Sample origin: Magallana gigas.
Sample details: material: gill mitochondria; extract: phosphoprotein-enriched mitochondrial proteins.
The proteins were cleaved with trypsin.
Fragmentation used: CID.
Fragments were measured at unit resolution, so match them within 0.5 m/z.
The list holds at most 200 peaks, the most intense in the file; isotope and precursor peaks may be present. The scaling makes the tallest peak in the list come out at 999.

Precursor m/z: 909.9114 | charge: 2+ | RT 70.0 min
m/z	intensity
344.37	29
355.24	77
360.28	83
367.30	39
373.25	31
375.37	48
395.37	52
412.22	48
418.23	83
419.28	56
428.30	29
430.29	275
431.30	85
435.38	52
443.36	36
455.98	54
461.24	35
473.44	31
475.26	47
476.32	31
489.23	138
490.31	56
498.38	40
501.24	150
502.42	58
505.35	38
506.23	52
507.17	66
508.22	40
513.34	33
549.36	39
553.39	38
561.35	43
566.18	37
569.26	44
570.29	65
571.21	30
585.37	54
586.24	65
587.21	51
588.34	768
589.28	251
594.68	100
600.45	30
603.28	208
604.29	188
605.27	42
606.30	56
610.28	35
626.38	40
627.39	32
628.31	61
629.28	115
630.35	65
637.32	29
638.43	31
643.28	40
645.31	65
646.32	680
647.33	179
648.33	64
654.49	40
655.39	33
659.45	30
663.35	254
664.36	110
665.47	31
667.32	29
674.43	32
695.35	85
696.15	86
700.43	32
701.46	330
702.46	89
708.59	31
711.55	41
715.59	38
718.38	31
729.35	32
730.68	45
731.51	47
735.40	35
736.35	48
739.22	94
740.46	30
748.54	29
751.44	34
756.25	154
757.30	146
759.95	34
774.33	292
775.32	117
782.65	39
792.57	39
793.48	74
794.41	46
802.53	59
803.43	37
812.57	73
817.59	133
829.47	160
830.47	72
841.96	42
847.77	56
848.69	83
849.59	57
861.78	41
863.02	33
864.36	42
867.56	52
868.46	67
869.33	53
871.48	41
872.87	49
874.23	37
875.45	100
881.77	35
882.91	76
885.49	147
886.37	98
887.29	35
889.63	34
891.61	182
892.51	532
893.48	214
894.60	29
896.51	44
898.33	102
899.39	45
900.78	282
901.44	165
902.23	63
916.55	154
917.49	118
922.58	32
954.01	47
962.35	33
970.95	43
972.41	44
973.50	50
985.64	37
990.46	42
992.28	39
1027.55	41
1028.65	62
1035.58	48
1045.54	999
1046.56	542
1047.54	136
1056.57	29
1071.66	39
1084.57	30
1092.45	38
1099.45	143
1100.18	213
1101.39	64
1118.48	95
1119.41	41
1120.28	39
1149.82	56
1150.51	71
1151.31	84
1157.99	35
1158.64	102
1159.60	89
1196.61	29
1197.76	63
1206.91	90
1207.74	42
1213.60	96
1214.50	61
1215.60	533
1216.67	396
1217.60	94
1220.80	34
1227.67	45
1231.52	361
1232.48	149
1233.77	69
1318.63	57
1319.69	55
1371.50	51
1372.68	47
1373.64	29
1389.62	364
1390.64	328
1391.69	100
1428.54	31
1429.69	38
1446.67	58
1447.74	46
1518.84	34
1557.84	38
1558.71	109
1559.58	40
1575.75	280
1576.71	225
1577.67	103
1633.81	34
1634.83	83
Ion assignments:
m/z 355.24: y(3)-H2O
m/z 373.25: y(3)
m/z 430.29: y(4)
m/z 431.30: y(4) isotope
m/z 501.24: y(5)
m/z 502.42: y(5) isotope
m/z 570.29: y(6)-H2O
m/z 586.24: b(5)-H2O
m/z 588.34: y(6)
m/z 589.28: y(6) isotope
m/z 643.28: b(6)-H2O
m/z 695.35: y(13)++
m/z 701.46: y(7)
m/z 702.46: y(7) isotope
m/z 756.25: b(7)-H2O
m/z 774.33: b(7)
m/z 775.32: b(7) isotope
m/z 817.59: y(15)++
m/z 829.47: y(8)
m/z 830.47: y(8) isotope
m/z 916.55: y(9)
m/z 972.41: b(9)-H2O
m/z 990.46: b(9)
m/z 1027.55: y(10)-H2O
m/z 1045.54: y(10)
m/z 1046.56: y(10) isotope
m/z 1118.48: b(10)
m/z 1119.41: b(10) isotope
m/z 1158.64: y(11)
m/z 1159.60: y(11) isotope
m/z 1213.60: b(11)-H2O
m/z 1215.60: y(12)
m/z 1216.67: y(12) isotope
m/z 1231.52: b(11)
m/z 1232.48: b(11) isotope
m/z 1318.63: b(12)
m/z 1319.69: b(12) isotope
m/z 1389.62: y(13) or b(13)
m/z 1446.67: b(14)
m/z 1447.74: b(14) isotope
m/z 1518.84: y(14)
m/z 1558.71: b(15)-NH3
m/z 1559.58: b(15)-NH3 isotope
m/z 1575.75: b(15)
m/z 1576.71: b(15) isotope
m/z 1633.81: y(15)
Call: GQDEC[+71.0371]GIESQISAGEPK
Estimated confidence: 90%
Could also be: -
Mods: propionamide on C5; Theoretical neutral mass: 1817.8102 Da; Precursor mass error: -1.0 ppm; Intensity explained: 43%; Measured neutral mass: 1817.808 Da